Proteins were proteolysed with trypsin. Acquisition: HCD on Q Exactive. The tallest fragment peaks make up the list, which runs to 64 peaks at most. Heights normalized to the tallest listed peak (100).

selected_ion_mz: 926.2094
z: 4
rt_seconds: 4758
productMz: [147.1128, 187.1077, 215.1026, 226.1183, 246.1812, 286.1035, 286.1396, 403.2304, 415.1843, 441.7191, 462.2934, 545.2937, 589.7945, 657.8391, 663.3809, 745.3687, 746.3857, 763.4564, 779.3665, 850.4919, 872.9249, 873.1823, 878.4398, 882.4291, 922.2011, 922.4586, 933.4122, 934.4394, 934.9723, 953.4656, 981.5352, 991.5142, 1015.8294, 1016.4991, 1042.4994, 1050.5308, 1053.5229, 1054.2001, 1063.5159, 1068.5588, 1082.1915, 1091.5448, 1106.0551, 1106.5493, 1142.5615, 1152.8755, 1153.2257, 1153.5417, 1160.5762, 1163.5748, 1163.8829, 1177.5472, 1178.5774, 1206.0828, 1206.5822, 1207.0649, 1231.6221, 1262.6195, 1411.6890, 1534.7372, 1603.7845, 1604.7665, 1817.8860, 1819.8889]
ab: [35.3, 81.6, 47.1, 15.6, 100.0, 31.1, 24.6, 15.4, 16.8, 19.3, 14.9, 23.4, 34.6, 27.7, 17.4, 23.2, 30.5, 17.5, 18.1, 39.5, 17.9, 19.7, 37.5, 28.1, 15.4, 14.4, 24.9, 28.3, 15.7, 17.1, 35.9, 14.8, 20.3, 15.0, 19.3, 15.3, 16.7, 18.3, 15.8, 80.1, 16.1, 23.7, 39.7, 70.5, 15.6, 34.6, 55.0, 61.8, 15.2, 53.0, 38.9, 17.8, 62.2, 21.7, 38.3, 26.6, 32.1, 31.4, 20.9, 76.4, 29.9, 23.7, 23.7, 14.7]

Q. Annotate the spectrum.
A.
y1	147.1128
a2	187.1077
b2	215.1026
PQ internal	226.1183
y2	246.1812
b3	286.1396
b4	415.1843
y8^2	441.7191
y5	545.2937
y11^2	589.7945
y7	745.3687
y8	882.4291
y18-NH3^2	934.4394
y9	953.4656
y28^3	1015.8294
b18^2	1042.4994
y29^3	1053.5229
y10-H2O	1063.5159
b30^3	1082.1915
b32^3	1152.8755
y11-H2O	1160.5762
b10	1177.5472
y11	1178.5774
b22^2	1206.0828
b22^2 iso1	1206.5822
b23^2	1262.6195
b16	1817.8860

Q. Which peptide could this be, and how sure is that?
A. DVAEEISNYRPTIDTLHEQAGALPQAHAESPDVK
ID confidence: almost certain, 99%

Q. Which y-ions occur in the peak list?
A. y1, y2, y5, y7, y8, y9, y11, y28 and y29.

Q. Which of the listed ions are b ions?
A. b2, b3, b4, b10, b16, b18, b22, b23, b30 and b32.

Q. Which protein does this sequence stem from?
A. Spectrin beta chain (Sptbn1, A6JQC5), residues 788 to 821.